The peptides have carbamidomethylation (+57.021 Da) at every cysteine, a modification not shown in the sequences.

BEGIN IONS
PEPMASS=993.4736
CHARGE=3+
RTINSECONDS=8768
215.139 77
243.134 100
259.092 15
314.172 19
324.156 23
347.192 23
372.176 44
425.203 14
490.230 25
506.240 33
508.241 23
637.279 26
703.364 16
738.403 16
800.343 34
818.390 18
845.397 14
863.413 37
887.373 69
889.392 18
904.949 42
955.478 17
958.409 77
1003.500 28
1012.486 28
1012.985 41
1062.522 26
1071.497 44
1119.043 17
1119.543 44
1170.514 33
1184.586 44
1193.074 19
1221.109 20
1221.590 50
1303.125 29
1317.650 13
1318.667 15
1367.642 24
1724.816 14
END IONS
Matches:
  EAIFTSDVFCPPETTVLLASYMCQAK [0.90]
Calculated monoisotopic mass: 2977.3912 Da | Mass error: +2.6 ppm | Matched intensity: 40% | From protein: FERM domain-containing protein (NEMVEDRAFT_v1g247943, A7SXF9) | Position in protein: 112-137 | Organism: Nematostella vectensis | Measured neutral mass: 2977.399 Da
Explained peaks:
506.240: y(4)
637.279: y(5)
800.343: y(6)
887.373: y(7)
958.409: y(8)
1071.497: y(9)
1184.586: y(10)
904.949: y(16)^2+
314.172: b(3)
863.413: b(8)
1170.514: b(10)
845.397: b(8)-H2O
324.156: int(PPE)
425.203: int(PPET)

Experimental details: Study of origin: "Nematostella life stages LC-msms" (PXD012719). Sample organism: Nematostella vectensis. The enzyme used for digestion was trypsin. Which instrument and fragmentation? Q Exactive and HCD.